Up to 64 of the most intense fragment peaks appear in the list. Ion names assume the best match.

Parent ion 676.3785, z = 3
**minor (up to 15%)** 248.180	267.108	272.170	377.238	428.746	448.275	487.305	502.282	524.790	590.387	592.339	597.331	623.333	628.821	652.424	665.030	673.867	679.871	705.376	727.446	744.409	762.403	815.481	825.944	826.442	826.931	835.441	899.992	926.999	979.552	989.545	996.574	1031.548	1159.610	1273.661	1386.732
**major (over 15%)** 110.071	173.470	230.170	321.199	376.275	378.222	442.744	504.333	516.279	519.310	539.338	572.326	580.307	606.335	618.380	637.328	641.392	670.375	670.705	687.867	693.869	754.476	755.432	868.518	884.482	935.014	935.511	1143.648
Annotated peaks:
  376.275 y1
  504.333 y2
  641.392 y3
  321.199 y3++
  754.476 y4
  868.518 y5
  996.574 y6
  1143.648 y7
  572.326 y7++
  705.376 y9++
  825.944 y12++
  377.238 b1
  448.275 b2
  519.310 b3
  618.380 b4
  755.432 b5
  378.222 b5++
  884.482 b6
  442.744 b6++
  1031.548 b7
  516.279 b7++
  1159.610 b8
  580.307 b8++
  637.328 b9++
  1386.732 b10
  693.869 b10++
  762.403 b11++
  487.305 y2-NH3
  979.552 y6-NH3
  628.821 b9-NH3++
  590.387 a4
  727.446 a5
  670.375 parent-H2O+++
  670.705 parent-NH3+++
  267.108 internal HE
  110.071 imm(H)
  230.170 cleaved tag
  826.442 y12++ isotope
Peptide candidates:
1. (tmt)-FAAVHEFQNLHQK(tmt) (confident, 99%)
Monoisotopic mass: 2026.1154 Da | Error: -0.9 ppm | Bonds covered: 12 of 12 | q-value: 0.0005 | Protein match: Glycogen [starch] synthase (CTHT_0028430, G0S7Q3) | Location: 277-289 | Species: Chaetomium thermophilum

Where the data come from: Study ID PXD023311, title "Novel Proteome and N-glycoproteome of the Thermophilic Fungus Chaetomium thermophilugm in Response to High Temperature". Sample organism: Thermochaetoides thermophila. The sample: strain: CGMCC 3.17990; material: mycelium; medium: CCM medium; time: 3 days growth; temperature: 30, 50 and 55 °C mixed in one TMT set; fraction: 16. For digestion, trypsin was used. Instrument: Q Exactive Plus; fragmentation: HCD.